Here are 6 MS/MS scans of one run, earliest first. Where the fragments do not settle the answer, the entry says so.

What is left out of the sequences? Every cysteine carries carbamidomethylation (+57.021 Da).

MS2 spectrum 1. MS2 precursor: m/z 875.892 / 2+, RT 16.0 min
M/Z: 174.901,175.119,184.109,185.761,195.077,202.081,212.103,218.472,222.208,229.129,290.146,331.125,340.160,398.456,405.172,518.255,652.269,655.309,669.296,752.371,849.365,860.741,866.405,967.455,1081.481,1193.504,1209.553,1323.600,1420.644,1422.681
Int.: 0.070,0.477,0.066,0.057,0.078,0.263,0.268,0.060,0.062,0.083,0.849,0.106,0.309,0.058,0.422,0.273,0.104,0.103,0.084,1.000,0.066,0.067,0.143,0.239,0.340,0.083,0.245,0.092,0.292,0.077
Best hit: [Acetyl]-SSNPNQNTNPHIDDR
Confidence in the match: 0.99
Monoisotopic mass: 1749.7667 Da
Observed mass: 1749.769 Da
Fragment ions: y1 175.119, int(NP-CO) 184.109, int(SN) 202.081, int(NP) 212.103, y2 290.146, b3 331.125, int(PNQ) 340.160, y3 405.172, y4 518.255, b6-H2O 652.269, y5 655.309, int(PNQNTN) 669.296, y6 752.371, y7 866.405, y8 967.455, y9 1081.481, y10 1209.553, y11 1323.600, y12 1420.644

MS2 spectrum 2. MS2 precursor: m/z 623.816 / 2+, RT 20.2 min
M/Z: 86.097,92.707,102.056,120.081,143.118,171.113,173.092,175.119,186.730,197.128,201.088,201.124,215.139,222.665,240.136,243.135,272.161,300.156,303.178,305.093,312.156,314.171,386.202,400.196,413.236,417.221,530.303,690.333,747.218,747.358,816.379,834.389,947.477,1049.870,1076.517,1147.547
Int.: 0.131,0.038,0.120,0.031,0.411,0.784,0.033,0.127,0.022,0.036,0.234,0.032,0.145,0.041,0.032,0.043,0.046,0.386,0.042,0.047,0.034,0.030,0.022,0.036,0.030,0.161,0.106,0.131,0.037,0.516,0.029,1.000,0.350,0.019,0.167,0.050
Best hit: AVEITEEQATR
Confidence in the match: 0.90
Monoisotopic mass: 1245.6201 Da
Observed mass: 1245.617 Da
Fragment ions: immonium L/I 86.097, immonium E 102.056, a2 143.118, b2 171.113, int(AT) 173.092, y1 175.119, int(IT-H2O) 197.128, int(IT) 215.139, int(EI) 243.135, a3 272.161, b3 300.156, b4 413.236, y7-H2O 816.379, y7 834.389, y8 947.477, y9 1076.517

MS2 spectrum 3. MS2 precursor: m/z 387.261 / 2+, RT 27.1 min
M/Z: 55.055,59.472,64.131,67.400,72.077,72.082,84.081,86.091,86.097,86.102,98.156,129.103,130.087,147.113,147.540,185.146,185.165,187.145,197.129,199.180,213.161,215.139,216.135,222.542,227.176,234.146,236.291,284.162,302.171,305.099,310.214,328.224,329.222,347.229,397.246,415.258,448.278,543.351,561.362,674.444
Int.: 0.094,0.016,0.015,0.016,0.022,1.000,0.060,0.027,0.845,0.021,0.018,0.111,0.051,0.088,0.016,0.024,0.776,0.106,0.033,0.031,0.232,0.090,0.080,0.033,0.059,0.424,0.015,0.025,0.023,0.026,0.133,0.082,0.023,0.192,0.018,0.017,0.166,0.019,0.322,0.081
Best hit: VLLTLSK
Confidence in the match: 0.99
Monoisotopic mass: 772.5058 Da
Observed mass: 772.507 Da
Fragment ions: immonium V 72.082, immonium K-NH3 84.081, immonium L/I 86.097, y1-H2O 129.103, y1-NH3 130.087, y1 147.113, a2 185.165, int(LT-CO) 187.145, int(LT-H2O) 197.129, int(LL-CO) 199.180, b2 213.161, int(LT) 215.139, y2-H2O 216.135, int(LL) 227.176, y2 234.146, int(TLS-H2O) 284.162, int(TLS) 302.171, int(LLT-H2O) 310.214, int(LLT) 328.224, y3-H2O 329.222, y3 347.229, int(LTLS) 415.258, y4 448.278, y5-H2O 543.351, y5 561.362, y6 674.444

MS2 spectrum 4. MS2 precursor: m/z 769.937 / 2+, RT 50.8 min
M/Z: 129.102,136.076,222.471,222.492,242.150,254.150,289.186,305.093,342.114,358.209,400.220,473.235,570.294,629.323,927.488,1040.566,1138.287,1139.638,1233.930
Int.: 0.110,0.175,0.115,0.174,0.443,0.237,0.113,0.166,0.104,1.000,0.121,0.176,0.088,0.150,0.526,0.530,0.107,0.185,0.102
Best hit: ASIQVLGLQGVDPNK
Confidence in the match: 0.90
Monoisotopic mass: 1537.8464 Da
Observed mass: 1537.859 Da
Fragment ions: y1-H2O 129.102, int(IQ) 242.150, b3-H2O 254.150, y3 358.209, b4 400.220, y4 473.235, y6 629.323, y9 927.488, y10 1040.566, y11 1139.638

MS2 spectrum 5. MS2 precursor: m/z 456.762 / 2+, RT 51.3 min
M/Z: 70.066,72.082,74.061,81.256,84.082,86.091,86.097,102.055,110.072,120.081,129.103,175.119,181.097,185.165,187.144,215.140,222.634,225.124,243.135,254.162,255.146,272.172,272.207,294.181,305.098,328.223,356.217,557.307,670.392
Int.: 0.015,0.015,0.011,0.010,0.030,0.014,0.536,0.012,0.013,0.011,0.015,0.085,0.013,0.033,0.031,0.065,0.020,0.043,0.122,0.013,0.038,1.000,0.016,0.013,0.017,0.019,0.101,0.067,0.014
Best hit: EILDAPVR
Confidence in the match: 0.60
Other candidates: EILDAVPR [0.25]
The order of two neighbouring residues is in doubt.
Observed mass: 911.509 Da
Fragment ions for the leading candidate: immonium P 70.066, immonium V 72.082, immonium L/I 86.097, a1 102.055, y1 175.119, a2 215.140, b2-H2O 225.124, b2 243.135, a3 328.223, b3 356.217, y5 557.307, y6 670.392

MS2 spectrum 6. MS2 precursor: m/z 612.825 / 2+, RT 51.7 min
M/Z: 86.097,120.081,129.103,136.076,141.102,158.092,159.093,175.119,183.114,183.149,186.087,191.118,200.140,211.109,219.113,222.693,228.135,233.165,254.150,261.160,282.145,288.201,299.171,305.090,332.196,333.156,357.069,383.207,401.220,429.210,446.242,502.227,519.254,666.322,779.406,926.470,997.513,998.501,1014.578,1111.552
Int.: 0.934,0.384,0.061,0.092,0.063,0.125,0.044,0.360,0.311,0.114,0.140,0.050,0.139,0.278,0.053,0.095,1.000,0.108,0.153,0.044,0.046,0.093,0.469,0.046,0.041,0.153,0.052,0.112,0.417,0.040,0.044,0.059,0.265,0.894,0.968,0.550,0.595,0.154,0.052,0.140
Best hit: LNAFLFNTER
Confidence in the match: 0.99
Monoisotopic mass: 1223.6299 Da
Observed mass: 1223.635 Da
Fragment ions: immonium L/I 86.097, immonium F 120.081, y1-NH3 158.092, y1 175.119, int(NA) 186.087, int(AF-CO) 191.118, a2 200.140, b2-NH3 211.109, int(AF) 219.113, b2 228.135, int(FL-CO) 233.165, int(FL) 261.160, b3-NH3 282.145, b3 299.171, int(AFL) 332.196, int(NAF) 333.156, b4-NH3 429.210, b4 446.242, y4-NH3 502.227, y4 519.254, y5 666.322, y6 779.406, y7 926.470, y8 997.513, y9 1111.552

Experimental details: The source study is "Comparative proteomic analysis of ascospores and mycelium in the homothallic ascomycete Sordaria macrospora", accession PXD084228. Sampled organism(s): Sordaria macrospora. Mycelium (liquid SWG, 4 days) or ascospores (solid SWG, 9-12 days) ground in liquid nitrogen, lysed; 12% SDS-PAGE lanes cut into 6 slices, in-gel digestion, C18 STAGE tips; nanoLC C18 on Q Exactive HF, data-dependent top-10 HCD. The proteins underwent trypsin digestion. Tandem mass spectra were obtained on Q Exactive HF by means of HCD fragmentation.